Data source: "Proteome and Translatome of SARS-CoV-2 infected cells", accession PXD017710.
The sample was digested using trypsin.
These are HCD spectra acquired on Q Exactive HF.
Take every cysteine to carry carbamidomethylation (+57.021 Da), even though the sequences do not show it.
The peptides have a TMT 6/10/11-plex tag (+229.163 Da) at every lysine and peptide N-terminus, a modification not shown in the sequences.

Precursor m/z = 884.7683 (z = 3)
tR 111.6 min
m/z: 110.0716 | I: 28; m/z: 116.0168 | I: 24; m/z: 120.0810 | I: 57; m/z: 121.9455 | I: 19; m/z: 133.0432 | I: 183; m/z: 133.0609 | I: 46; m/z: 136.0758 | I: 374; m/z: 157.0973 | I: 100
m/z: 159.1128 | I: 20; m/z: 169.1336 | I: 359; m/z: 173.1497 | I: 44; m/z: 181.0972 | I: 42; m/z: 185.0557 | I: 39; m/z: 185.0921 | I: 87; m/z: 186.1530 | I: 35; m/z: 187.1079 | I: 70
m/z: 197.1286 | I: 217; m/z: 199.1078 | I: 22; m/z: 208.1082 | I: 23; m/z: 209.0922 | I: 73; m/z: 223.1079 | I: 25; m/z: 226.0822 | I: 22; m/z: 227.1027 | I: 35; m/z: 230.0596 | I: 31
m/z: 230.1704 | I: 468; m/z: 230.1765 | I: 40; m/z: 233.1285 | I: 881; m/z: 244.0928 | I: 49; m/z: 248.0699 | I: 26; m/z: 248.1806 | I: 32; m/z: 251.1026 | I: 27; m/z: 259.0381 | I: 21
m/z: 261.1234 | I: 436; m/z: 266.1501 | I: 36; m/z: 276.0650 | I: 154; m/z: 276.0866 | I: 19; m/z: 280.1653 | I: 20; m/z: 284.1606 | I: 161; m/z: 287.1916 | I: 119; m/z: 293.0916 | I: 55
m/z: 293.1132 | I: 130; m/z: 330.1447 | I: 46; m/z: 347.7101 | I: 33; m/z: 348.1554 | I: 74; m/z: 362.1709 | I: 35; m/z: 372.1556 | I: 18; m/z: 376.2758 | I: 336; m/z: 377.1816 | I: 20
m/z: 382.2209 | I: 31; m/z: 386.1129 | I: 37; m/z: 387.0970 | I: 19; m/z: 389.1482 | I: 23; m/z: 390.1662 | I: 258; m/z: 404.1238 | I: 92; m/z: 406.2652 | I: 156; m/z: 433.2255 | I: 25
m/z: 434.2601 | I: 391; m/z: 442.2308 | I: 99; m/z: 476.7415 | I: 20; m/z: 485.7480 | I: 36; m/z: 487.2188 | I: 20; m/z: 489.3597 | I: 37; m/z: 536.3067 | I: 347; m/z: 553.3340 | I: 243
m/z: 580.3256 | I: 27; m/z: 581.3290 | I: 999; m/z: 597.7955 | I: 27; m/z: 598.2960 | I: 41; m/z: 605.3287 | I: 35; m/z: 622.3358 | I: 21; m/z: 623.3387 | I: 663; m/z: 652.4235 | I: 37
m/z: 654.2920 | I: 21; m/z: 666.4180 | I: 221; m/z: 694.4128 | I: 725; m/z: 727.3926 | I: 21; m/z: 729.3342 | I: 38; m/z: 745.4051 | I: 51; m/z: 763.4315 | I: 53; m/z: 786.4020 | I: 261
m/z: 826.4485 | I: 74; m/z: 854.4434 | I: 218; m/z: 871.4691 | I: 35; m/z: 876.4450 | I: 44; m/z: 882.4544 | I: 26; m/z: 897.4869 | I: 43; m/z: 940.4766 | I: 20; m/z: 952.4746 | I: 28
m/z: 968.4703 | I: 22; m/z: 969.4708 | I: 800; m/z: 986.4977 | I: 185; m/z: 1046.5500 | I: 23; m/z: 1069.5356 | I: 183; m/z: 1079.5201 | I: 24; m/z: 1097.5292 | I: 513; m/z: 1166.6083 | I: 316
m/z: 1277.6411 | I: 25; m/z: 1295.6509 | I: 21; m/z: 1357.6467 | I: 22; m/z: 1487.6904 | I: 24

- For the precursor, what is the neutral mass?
  Result 2651.283 Da; calc: (m/z − 1.00728) × 3.

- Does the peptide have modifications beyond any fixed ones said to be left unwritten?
  Modifications to report: none.

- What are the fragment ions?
  y1	376.2758
y2	536.3067
y3	623.3387
y4	786.4020
y5 2+	442.2308
y6 2+	485.7480
y8	1166.6083
y9	1295.6509
b1	287.1916
b2	434.2601
b3	581.3290
b4	694.4128
b5	854.4434
b6	969.4708
b7	1097.5292
b9	1357.6467
y3-H2O	605.3287
y5-H2O 2+	433.2255
y6-H2O	952.4746
y6-H2O 2+	476.7415
y9-H2O	1277.6411
b7-H2O	1079.5201
a2	406.2652
a3	553.3340
a4	666.4180
a5	826.4485
a7	1069.5356
int(SP-CO)	157.0973
int(VS-CO)	159.1128
int(PV-CO)	169.1336
int(SP)	185.0921
int(VS)	187.1079
int(PV)	197.1286
int(EP-CO)	199.1078
int(EP-H2O)	209.0922
int(YS-CO)	223.1079
int(EP)	227.1027
int(SC-H2O)	230.0596
int(PY-CO)	233.1285
int(DQ)	244.0928
int(SC)	248.0699
int(YS)	251.1026
int(PY)	261.1234
int(PVS-H2O)	266.1501
int(CD)	276.0650
int(PVS)	284.1606
int(YE)	293.1132
int(SPY-H2O)	330.1447
int(SPY)	348.1554
int(PYE-H2O)	372.1556
int(ICD)	389.1482
int(PYE)	390.1662
int(CDQ)	404.1238
int(PYEP)	487.2188
immonium F	120.0810
immonium C(cam)	133.0432
immonium Y	136.0758
cleaved tag	230.1704

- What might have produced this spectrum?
  GFFICDQPYEPVSPYSCK
Match confidence: 99%

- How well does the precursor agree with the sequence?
  Referenced to the computed m/z of 884.7675, the error is +0.9 ppm.

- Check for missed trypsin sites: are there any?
  No missed sites.

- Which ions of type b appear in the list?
  b1, b2, b3, b4, b5, b6, b7 and b9.

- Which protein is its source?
  Bifunctional glutamate/proline--tRNA ligase (EPRS1, P07814), residues 676 to 693.